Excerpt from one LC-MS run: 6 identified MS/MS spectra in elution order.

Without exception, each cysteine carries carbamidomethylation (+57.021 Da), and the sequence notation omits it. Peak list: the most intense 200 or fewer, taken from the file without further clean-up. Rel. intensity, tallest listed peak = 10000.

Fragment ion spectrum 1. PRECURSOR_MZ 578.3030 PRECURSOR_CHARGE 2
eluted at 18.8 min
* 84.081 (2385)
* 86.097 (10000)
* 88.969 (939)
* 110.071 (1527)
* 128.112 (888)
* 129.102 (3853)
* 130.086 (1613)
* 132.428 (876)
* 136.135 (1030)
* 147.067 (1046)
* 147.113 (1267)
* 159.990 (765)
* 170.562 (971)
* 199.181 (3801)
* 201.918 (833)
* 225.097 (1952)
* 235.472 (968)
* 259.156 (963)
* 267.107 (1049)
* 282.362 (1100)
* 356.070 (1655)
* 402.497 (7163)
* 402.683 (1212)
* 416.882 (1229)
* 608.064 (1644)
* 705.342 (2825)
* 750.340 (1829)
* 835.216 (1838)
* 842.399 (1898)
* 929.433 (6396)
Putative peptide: ILSHEEATQK
Chance of being right: 90%
Peak identities: 86.10 imm. L/I, 929.43 y8, 129.10 y1-H2O, 199.18 a2, 705.34 y6, 84.08 imm. K-NH3, 225.10 int. SH, 842.40 y7, 130.09 y1-NH3, 110.07 imm. H, 147.11 y1, 267.11 int. HE

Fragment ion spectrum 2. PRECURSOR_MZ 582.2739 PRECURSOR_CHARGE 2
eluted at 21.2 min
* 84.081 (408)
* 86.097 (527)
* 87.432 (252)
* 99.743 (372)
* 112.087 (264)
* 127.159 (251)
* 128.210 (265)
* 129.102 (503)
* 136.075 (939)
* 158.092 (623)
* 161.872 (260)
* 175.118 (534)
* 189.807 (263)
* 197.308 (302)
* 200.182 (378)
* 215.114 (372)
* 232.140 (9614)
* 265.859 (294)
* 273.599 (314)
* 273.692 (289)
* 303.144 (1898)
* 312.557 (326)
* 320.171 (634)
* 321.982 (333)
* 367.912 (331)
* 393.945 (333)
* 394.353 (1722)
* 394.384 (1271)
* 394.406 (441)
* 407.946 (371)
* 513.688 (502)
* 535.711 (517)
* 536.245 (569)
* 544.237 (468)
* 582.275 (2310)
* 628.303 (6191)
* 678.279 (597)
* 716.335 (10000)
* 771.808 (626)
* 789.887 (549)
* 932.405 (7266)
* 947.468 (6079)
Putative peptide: TDYRPSPDGR
Chance of being right: 90%
Peak identities: 232.14 y2, 932.41 b8, 628.30 y6, 947.47 y8, 582.28 parent(2+), 136.08 imm. Y, 320.17 int. YR, 158.09 y1-NH3, 536.25 b4, 175.12 y1, 215.11 y2-NH3, 112.09 imm. R-NH3

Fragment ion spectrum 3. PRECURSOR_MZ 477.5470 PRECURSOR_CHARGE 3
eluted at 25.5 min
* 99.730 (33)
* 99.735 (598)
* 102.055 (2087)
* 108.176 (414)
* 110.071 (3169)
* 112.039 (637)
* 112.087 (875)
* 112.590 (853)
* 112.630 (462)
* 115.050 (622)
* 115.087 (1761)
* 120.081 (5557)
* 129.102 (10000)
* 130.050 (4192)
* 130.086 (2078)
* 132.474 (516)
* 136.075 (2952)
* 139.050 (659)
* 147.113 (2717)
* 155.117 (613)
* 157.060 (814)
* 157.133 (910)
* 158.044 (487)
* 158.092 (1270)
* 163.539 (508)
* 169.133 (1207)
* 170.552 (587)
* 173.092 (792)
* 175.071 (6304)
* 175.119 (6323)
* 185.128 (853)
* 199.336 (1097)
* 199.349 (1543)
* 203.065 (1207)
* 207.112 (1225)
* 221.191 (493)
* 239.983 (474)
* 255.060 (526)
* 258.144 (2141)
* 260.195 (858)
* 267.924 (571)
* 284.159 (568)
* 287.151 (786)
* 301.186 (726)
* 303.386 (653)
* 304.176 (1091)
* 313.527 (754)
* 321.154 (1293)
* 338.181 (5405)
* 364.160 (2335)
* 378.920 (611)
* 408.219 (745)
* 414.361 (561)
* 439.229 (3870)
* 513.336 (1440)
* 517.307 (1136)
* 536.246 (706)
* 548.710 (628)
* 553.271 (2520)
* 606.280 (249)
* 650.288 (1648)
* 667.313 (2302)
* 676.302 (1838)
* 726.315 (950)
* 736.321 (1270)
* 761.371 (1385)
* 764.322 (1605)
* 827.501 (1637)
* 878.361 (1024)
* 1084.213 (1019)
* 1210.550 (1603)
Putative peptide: DSFREENNTYR
Chance of being right: 99%
Peak identities: 175.12 y1, 175.07 a2, 120.08 imm. F, 338.18 y2, 439.23 y3, 136.08 imm. Y, 553.27 y4, 667.31 y5, 102.06 imm. E, 650.29 y5-NH3, 764.32 b6, 1210.55 y9-H2O, 321.15 y2-NH3, 158.09 y1-NH3, 736.32 a6, 203.07 b2, 304.18 int. FR, 878.36 b7, 112.09 imm. R-NH3, 536.25 y4-NH3

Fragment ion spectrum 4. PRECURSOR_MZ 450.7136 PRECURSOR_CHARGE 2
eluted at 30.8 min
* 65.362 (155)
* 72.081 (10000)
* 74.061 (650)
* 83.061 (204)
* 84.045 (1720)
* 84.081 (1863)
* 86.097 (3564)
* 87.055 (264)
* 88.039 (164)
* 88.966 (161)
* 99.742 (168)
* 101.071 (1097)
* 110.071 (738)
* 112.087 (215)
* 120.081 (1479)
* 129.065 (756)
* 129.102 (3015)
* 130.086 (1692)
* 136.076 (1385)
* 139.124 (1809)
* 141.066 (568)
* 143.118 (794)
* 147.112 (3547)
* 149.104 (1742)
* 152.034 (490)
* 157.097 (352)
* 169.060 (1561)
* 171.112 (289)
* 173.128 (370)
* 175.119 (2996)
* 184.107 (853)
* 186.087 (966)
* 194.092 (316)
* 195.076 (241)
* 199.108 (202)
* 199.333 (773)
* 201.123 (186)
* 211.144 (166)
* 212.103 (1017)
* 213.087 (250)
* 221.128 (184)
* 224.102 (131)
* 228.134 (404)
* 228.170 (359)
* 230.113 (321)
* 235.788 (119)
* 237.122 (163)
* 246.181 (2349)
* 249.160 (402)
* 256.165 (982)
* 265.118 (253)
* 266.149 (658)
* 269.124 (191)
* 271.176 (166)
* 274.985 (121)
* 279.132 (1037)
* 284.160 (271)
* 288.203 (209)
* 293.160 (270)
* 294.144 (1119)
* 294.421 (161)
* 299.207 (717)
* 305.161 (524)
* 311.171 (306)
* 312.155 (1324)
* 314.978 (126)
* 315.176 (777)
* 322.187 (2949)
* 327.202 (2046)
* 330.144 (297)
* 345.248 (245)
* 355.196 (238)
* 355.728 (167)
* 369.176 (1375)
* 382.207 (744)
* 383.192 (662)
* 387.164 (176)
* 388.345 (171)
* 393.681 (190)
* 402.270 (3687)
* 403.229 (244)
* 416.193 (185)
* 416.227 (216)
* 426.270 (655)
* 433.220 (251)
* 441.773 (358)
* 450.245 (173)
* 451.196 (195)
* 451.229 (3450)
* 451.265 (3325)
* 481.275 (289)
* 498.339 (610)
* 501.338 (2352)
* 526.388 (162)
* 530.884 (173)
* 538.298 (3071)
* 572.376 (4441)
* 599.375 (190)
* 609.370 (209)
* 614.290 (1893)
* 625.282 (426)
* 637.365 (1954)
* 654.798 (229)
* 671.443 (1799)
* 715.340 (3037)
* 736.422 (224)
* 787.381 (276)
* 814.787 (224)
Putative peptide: GQTYEFR
Chance of being right: 90%
Peak identities: 715.34 y5, 175.12 y1, 322.19 y2, 614.29 y4, 84.05 imm. E-H2O, 169.06 b2-NH3, 120.08 imm. F, 136.08 imm. Y, 101.07 imm. Q, 186.09 b2, 74.06 imm. T, 305.16 y2-NH3, 433.22 y3-H2O, 112.09 imm. R-NH3, 269.12 b3-H2O
Likely co-fragmented peptide: QTVAVGVVK, charge 2, m/z 450.78; its peaks: 147.11 y1, 230.11 b2, 246.18 y2, 345.25 y3, 402.27 y4, 501.34 y5, 572.38 y6, 671.44 y7

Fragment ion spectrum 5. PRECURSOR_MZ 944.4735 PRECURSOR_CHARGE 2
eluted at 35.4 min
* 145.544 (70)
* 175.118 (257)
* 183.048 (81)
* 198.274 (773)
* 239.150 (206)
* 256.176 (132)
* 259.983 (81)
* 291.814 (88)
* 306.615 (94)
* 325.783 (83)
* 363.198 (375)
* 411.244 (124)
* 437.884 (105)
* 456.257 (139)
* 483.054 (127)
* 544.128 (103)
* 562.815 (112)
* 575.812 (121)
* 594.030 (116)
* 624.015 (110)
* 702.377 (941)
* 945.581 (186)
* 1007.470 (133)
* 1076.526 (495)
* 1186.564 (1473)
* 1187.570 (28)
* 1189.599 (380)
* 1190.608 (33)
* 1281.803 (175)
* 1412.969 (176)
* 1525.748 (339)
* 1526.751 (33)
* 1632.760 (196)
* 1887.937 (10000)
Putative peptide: VRAENELGTSEPLETSR
Chance of being right: 90%
Peak identities: 1887.94 parent, 1186.56 b11, 702.38 y6, 1076.53 y10, 1189.60 y11, 363.20 y3, 1525.75 b14, 175.12 y1, 239.15 b2-NH3, 1632.76 y15, 456.26 b4, 256.18 b2, 1526.75 b14 M+1, 1190.61 y11 M+1, 1187.57 b11 M+1

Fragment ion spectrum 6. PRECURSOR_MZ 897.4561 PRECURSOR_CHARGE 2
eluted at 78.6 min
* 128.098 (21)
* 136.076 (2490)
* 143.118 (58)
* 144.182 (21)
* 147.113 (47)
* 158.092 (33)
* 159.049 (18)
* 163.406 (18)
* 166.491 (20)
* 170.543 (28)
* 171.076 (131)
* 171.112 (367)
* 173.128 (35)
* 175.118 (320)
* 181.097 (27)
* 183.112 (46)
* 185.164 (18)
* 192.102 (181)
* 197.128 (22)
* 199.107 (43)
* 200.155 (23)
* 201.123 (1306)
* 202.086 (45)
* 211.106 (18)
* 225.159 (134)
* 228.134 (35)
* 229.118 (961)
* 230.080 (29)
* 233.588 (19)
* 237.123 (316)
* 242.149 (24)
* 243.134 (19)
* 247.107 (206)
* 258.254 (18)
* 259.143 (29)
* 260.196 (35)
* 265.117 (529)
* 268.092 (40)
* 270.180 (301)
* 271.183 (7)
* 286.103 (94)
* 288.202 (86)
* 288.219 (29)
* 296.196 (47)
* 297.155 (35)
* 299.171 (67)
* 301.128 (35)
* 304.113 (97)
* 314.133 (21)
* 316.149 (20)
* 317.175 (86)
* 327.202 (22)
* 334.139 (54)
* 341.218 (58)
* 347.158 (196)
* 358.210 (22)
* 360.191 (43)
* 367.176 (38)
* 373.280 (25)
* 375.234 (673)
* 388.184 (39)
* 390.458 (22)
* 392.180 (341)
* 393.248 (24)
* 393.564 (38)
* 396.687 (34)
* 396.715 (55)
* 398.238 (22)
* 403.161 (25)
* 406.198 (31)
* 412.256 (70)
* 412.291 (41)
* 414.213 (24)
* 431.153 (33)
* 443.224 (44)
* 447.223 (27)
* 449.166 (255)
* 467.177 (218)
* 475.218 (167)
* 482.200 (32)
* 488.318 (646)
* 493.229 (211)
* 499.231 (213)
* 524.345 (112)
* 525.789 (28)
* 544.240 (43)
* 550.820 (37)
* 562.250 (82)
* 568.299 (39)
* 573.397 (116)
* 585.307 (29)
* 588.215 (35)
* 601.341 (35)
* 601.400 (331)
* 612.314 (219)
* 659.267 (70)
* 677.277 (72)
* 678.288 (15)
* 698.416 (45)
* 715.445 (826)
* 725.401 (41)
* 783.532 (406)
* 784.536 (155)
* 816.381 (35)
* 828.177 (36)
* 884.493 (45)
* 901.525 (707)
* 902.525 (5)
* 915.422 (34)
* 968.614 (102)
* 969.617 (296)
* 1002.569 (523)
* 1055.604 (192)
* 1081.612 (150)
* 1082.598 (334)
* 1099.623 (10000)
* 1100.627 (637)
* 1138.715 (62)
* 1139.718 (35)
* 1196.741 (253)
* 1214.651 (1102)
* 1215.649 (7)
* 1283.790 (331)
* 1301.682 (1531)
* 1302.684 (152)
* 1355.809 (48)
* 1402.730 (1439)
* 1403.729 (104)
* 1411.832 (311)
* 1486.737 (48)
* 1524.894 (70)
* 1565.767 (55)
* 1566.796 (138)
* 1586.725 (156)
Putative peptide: DLYTSDPTWNIISLR
Chance of being right: 99%
Peak identities: 1099.62 y9, 136.08 imm. Y, 1301.68 y11, 1402.73 y12, 201.12 a2, 1214.65 y10, 229.12 b2, 715.45 y6, 901.53 y7, 375.23 y3, 488.32 y4, 1100.63 y9 M+1, 265.12 int. YT, 1002.57 y8, 392.18 b3, 1082.60 y9-NH3, 601.40 y5, 175.12 y1, 237.12 int. YT-CO, 612.31 int. PTWNI, 467.18 int. YTSD, 499.23 int. PTWN, 493.23 b4, 247.11 int. YT-H2O, 475.22 b4-H2O, 1302.68 y11 M+1, 1081.61 y9-H2O, 1403.73 y12 M+1, 304.11 int. TSD, 286.10 int. TSD-H2O, 288.20 y2, 562.25 b5-H2O, 677.28 b6-H2O, 341.22 int. NII, 884.49 y7-NH3, 698.42 y6-NH3, 199.11 int. PT, 725.40 int. PTWNII, 228.13 int. NI, 301.13 int. WN, 158.09 y1-NH3, 181.10 int. PT-H2O, 414.21 int. WNI, 358.21 y3-NH3, 314.13 int. DPT, 211.11 b2-H2O, 1215.65 y10 M+1, 902.53 y7 M+1
Likely co-fragmented peptide: VAVLGASGGIGQPLSLLLK, charge 2, m/z 897.05; its peaks: 147.11 y1, 171.11 b2, 260.20 y2, 270.18 b3, 373.28 y3, 573.40 y5, 783.53 y7, 968.61 y9, 1138.72 y11

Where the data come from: This sample is of Schistosoma mansoni origin. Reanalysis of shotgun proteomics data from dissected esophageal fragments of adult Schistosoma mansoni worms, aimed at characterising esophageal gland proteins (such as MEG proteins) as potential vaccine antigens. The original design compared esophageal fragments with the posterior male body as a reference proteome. Conditions of this sample: material: esophageal fragment of adult worm; time: adult, 45 days after mouse infection. Proteins were proteolysed with trypsin. Note that the instrument was Q Exactive HF.